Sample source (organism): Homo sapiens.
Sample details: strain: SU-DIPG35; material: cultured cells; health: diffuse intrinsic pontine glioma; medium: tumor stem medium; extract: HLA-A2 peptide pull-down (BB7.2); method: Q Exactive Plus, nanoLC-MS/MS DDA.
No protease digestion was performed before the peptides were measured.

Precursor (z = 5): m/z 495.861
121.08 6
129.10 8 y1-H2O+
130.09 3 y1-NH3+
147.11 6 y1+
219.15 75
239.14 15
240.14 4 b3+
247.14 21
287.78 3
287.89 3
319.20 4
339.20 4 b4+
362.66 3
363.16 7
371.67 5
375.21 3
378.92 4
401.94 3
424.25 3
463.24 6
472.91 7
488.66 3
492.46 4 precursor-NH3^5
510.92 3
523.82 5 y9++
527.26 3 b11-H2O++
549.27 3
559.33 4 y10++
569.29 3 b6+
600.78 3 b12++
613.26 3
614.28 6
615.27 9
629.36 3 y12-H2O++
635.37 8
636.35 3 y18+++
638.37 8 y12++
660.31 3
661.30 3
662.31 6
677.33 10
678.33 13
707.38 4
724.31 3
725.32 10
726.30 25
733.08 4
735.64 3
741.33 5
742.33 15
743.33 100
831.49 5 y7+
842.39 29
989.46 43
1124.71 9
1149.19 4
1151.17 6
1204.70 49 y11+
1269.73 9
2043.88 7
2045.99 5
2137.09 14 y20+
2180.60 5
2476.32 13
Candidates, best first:
  PAAVTESKEGTEASASKGLEKKEK: 90%
PTMs: none; Elemental formula: C104H179N29O40; Theoretical neutral mass: 2474.2864 Da; Intensity explained: 20%; From protein: Signal peptide peptidase (HM13, Q8TCT9); Order not fixed by the main ion series: P1-A3, T5-E6, S7-E12, S16-K17, G18-E23